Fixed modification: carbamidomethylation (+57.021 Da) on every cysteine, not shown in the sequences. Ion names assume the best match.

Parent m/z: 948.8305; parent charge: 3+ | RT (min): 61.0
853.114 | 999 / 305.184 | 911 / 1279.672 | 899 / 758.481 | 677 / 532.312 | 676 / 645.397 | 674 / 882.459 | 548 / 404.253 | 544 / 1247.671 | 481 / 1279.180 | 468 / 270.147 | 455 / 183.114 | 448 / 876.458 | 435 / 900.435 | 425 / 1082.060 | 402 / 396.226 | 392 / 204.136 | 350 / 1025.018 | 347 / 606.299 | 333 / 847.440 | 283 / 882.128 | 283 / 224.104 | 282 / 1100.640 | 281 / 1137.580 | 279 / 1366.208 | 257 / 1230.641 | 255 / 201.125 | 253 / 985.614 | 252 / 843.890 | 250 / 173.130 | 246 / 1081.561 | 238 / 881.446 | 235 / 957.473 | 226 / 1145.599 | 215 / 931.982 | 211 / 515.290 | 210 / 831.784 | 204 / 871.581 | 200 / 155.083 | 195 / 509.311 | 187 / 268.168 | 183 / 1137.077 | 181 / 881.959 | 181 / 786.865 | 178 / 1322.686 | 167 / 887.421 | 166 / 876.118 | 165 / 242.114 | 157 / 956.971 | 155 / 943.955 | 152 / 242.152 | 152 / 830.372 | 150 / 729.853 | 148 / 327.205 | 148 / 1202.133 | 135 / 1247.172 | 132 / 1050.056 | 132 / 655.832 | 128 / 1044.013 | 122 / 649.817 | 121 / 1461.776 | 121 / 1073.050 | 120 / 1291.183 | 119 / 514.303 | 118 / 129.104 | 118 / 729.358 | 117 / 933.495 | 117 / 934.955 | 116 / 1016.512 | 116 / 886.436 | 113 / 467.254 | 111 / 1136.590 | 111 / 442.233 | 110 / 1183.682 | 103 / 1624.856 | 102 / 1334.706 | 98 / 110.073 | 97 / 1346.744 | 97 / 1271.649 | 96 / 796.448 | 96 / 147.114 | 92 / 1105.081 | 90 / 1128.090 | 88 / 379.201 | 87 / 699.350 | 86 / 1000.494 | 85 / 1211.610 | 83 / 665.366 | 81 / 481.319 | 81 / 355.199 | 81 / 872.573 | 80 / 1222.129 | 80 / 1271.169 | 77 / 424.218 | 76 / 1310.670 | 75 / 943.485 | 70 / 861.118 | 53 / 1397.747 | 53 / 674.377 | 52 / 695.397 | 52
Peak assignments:
H immonium 110.073
y1-H2O 129.104
y1 147.114
internal PG 155.083
a2 173.130
b2-H2O 183.114
b2 201.125
y2 204.136
internal SPG-H2O 224.104
internal SPG 242.114
internal LQ 242.152
internal PGL 268.168
b3-H2O 270.147
y3 305.184
internal SPGL 355.199
internal PGLQ 396.226
y4 404.253
b5-H2O 424.218
b5 442.233
internal PGLQL 509.311
y5-H2O 514.303
y5-NH3 515.290
y5 532.312
y6 645.397
b7-H2O 665.366
internal PGLQLW 695.397
y7 758.481
y22^3 853.114
y15^2 881.446
y23^3 882.128
y23^3 13C 882.459
y16^2 931.982
y9 985.614
y17-NH3^2 1016.512
y17^2 1025.018
b18^2 1044.013
y18-NH3^2 1073.050
y18^2 1081.561
y18^2 13C 1082.060
y10 1100.640
y19-H2O^2 1136.590
y19-NH3^2 1137.077
y19-NH3^2 13C 1137.580
y19^2 1145.599
y11-CH4SO 1183.682
y20^2 1202.133
y21-NH3^2 1222.129
y21^2 1230.641
y22-CH4SO^2 1247.172
y11 1247.671
y22^2 1279.180
y22^2 13C 1279.672
y23^2 1322.686
y12 1346.744
y24^2 1366.208
y13 1461.776
y14 1624.856
Candidates, best first:
1. ISSPGLQLWTHYDVM[Oxidation]DNLLIQVTGK 0.99
Elemental formula: C128H202N32O39S
Monoisotopic mass: 2843.4528 Da
Matched intensity: 72%
Protein: tRNA wybutosine-synthesizing protein 5 (TYW5, A2RUC4)
Taxon: Homo sapiens
Order taken from the database: N17-L18

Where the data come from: In terms of species, the sample is from Homo sapiens. Digestion protease: trypsin. Fragment ions were generated by HCD.